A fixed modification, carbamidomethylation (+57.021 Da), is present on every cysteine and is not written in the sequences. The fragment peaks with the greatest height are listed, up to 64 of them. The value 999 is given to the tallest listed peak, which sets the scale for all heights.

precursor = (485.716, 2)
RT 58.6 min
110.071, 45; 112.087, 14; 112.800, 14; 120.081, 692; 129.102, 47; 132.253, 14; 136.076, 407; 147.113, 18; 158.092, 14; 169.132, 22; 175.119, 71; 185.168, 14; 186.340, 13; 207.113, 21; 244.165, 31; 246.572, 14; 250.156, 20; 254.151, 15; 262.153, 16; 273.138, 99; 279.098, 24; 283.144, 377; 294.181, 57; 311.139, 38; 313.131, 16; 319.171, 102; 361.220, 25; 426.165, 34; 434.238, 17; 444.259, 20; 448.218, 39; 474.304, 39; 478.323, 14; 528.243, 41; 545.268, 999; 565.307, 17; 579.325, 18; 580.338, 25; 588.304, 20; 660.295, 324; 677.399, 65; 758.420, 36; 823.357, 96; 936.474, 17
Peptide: FYDPESGR, 0.99
Formula: C43H59N11O15
Bonds covered: 6 of 7
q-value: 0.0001
Organism: Saccharomyces cerevisiae
Precursor neutral mass: 969.417 Da
Residues the ladder does not order: S6-G7
Marked peaks: [(112.087, "Imm-R-NH3"), (120.081, "Imm-F"), (136.076, "Imm-Y"), (158.092, "y1-NH3"), (175.119, "y1"), (273.138, "y5^2"), (279.098, "internal YD"), (283.144, "a2"), (311.139, "b2"), (319.171, "y3"), (426.165, "b3"), (448.218, "y4"), (528.243, "y5-NH3"), (545.268, "y5"), (660.295, "y6"), (823.357, "y7")]

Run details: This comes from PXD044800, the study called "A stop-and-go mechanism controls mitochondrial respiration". The sample originates from Saccharomyces cerevisiae. Sample details: material: mitochondria. The protease used was trypsin. Instrument | Orbitrap Exploris 480.